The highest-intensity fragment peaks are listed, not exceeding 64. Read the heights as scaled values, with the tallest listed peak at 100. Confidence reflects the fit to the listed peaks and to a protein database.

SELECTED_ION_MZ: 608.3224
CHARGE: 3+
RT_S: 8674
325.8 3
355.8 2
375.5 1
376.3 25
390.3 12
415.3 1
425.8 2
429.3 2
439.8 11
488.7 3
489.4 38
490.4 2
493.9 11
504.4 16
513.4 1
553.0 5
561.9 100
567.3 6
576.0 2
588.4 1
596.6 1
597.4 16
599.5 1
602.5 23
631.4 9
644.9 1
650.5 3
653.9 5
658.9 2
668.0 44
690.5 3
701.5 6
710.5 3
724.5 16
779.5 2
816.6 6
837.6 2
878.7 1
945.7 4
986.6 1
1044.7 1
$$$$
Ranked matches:
  (tmt)-DIHDFEFQWK(tmt) (confidence 0.99)
Molecular formula: C81[13C]8H125N17[15N]2O22; Calculated monoisotopic mass: 1821.9456 Da; Explained intensity: 24%; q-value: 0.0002; Taxon: Homo sapiens; Neutral mass: 1821.945 Da; Residues whose order the peaks leave open: D1-D4, F5-E6
What each peak is:
355.8 b4++
376.3 y1
493.9 b6++ or y9+++
602.5 prec-H2O+++
631.4 b8++
690.5 y3
710.5 b4
724.5 b9++
837.6 y4
986.6 b6

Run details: The specimen is from Homo sapiens. Sample conditions: run type: fraction series; strain: Jurkat; material: cells; health: T-cell acute lymphoblastic leukemia cell line; time: 4 hours; tmt channels: vehicle (DMSO) x3, ALV1 1 µM, ALV2 1 µM; fraction: 24. Peptides were generated by digestion with trypsin. MS/MS on Orbitrap Fusion Lumos, fragmentation by CID. Low-resolution MS/MS; allow 0.5 m/z on fragment masses.